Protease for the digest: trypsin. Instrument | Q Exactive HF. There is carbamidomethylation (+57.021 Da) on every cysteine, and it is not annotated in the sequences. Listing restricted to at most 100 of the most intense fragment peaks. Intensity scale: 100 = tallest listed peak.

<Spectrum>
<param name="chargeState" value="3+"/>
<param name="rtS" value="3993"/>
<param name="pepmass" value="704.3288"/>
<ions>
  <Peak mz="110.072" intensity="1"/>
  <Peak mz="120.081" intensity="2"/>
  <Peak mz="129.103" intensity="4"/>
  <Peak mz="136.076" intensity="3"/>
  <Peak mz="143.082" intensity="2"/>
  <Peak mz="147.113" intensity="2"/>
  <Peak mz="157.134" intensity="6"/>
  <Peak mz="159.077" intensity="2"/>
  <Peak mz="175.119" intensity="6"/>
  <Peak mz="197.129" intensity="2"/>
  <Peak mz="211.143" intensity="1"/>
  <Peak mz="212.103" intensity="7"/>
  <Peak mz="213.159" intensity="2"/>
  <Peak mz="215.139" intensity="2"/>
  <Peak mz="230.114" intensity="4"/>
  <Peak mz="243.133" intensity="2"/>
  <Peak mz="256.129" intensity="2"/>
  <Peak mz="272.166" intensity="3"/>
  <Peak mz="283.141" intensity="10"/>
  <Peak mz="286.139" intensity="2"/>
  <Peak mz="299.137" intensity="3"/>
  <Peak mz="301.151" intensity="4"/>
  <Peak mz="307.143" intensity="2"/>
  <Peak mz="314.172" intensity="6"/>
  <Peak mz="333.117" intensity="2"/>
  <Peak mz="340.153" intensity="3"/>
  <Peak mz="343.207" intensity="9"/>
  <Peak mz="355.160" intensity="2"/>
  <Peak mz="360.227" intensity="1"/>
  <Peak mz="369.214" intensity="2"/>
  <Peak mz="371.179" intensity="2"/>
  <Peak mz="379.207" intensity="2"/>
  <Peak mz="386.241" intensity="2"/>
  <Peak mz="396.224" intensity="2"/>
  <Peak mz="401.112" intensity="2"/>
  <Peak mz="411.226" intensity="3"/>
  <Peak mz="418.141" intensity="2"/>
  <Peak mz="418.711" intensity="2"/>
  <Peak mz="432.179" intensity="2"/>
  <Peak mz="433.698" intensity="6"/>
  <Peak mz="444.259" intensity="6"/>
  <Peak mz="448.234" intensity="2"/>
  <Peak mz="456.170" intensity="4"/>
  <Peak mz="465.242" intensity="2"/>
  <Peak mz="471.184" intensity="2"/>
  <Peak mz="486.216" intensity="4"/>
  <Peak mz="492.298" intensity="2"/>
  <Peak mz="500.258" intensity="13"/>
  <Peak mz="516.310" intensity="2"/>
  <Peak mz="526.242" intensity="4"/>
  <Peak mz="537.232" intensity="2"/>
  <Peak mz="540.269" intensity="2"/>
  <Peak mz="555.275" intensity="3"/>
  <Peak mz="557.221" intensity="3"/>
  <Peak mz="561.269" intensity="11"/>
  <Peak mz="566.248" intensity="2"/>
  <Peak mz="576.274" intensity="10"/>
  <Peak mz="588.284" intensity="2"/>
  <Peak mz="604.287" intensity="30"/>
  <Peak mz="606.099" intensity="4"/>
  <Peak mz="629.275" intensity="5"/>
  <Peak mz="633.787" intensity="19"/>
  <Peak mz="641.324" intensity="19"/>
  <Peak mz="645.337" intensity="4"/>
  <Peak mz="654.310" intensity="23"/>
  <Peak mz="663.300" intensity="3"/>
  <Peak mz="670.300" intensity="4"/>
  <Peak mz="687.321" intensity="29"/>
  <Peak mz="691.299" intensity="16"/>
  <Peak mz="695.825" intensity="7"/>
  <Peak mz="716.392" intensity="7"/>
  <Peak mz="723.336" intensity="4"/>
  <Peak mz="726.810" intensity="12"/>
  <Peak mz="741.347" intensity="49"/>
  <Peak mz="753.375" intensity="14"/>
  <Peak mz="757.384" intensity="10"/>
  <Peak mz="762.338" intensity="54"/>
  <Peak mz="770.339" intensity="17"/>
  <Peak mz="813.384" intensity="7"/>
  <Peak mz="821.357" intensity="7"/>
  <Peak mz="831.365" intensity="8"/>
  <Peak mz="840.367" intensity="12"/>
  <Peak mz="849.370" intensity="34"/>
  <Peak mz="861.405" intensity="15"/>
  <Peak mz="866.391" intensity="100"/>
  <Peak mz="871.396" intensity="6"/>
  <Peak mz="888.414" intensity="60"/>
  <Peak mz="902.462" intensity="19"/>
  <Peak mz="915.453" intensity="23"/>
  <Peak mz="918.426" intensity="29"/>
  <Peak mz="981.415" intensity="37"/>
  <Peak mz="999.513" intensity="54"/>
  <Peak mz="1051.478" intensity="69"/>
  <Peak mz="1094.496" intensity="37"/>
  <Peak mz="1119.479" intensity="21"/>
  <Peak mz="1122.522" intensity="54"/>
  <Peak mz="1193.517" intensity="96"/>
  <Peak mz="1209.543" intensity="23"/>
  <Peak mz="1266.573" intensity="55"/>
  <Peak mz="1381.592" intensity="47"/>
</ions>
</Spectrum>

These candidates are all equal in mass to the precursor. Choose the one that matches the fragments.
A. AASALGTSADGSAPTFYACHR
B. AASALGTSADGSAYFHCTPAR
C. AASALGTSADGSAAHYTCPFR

Which one? B, AASALGTSADGSAYFHCTPAR. Matching b and y ions: 15 for A, 21 for B and 15 for C.

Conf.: 0.99
Fragment matches: imm(H) 110.072, imm(F) 120.081, imm(Y) 136.076, b(2) 143.082, internal AS 159.077, y(1) 175.119, b(3)-H2O 212.103, b(3) 230.114, b(4)-H2O 283.141, b(4) 301.151, y(3) 343.207, y(6)++ 371.179, b(5)-H2O 396.224, y(4) 444.259, y(8)++ 526.242, y(5) 604.287, y(11)++ 633.787, b(8)-H2O 641.324, y(12)++ 691.299, y(6)-H2O 723.336, y(13)++ 726.810, y(6) 741.347, y(14)++ 770.339, y(16)-H2O++ 840.367, y(16)++ 849.370, y(7)-NH3 871.396, y(7) 888.414, y(8) 1051.478, y(9) 1122.522, y(10) 1209.543, y(11) 1266.573, y(12) 1381.592